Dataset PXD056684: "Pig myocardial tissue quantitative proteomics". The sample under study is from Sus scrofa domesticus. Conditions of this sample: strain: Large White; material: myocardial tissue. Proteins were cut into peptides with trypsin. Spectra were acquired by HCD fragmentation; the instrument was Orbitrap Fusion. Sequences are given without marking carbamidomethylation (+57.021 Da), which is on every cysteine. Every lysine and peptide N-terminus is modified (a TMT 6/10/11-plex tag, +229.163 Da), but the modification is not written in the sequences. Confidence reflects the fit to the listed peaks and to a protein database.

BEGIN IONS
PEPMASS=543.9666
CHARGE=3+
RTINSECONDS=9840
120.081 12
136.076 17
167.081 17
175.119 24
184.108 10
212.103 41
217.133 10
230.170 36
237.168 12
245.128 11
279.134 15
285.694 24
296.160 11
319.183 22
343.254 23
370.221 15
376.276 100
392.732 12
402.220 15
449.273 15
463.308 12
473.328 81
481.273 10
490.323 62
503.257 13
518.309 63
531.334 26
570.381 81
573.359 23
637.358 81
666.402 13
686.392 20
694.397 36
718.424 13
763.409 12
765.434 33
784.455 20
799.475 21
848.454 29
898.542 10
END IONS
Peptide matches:
1. LTSYAM[Oxidation]SIPFVR: confident, 99%
Chemical formula: C72[13C]4H121N16[15N]O20S
Monoisotopic mass: 1628.8799 Da
Precursor error: -1.2 ppm
Share of listed intensity explained: 27%
Cleavages seen: 7 of 11
Precursor neutral mass: 1628.878 Da
Residues the ladder does not order: T2-S3, S7-I8, P9-V11
Fragment annotation: 518.309 y4, 694.397 b4, 230.170 cleaved tag, 765.434 b5, 531.334 b3, 175.119 y1, 343.254 b1, 136.076 immonium Y, 666.402 a4, 718.424 y6, 120.081 immonium F